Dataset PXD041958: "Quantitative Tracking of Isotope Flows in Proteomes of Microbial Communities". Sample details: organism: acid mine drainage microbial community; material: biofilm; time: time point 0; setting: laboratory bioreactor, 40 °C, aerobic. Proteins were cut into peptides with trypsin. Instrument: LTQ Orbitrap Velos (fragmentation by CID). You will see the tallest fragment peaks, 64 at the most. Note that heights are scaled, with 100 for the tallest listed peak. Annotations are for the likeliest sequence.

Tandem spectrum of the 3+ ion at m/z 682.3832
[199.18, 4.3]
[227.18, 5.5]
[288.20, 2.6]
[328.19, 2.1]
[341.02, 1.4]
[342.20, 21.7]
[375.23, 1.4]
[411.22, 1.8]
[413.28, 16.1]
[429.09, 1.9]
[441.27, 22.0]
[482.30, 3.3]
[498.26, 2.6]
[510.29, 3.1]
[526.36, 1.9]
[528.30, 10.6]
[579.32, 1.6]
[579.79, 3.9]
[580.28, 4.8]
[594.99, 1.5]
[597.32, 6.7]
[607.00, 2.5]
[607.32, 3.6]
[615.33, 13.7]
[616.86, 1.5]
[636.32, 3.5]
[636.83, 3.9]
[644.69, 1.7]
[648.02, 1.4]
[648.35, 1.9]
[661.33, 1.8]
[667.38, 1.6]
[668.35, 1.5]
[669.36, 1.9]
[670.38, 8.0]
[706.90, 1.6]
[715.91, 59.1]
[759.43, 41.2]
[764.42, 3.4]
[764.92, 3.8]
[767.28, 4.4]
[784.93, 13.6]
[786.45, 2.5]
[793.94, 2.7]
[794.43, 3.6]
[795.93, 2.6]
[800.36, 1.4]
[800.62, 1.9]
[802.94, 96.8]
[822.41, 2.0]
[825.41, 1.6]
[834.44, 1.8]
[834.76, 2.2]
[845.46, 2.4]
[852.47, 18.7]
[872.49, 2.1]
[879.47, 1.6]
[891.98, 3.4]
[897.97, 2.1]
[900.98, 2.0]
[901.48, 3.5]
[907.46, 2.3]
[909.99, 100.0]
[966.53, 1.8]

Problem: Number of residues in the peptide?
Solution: Its length is 18 residues.

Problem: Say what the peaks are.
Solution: 199.18 a2, 227.18 b2, 288.20 y2, 328.19 internal LDV, 342.20 b3, 413.28 a4, 441.27 b4, 510.29 b5-H2O, 528.30 b5, 597.32 b6-H2O, 607.00 y16 3+, 615.33 b6, 616.86 y10 2+, 644.69 y17 3+, 667.38 y11 2+, 668.35 y5, 706.90 y12-H2O 2+, 715.91 y12 2+, 759.43 y13 2+, 793.94 y14-H2O 2+, 794.43 y14-NH3 2+, 802.94 y14 2+, 852.47 y15 2+, 879.47 b16 2+, 900.98 y16-H2O 2+, 901.48 y16-H2O 2+ iso1, 909.99 y16 2+, 966.53 y17 2+

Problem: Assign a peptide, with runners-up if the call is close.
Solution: LLDVSSPTPQLIIHNEIR - 0.99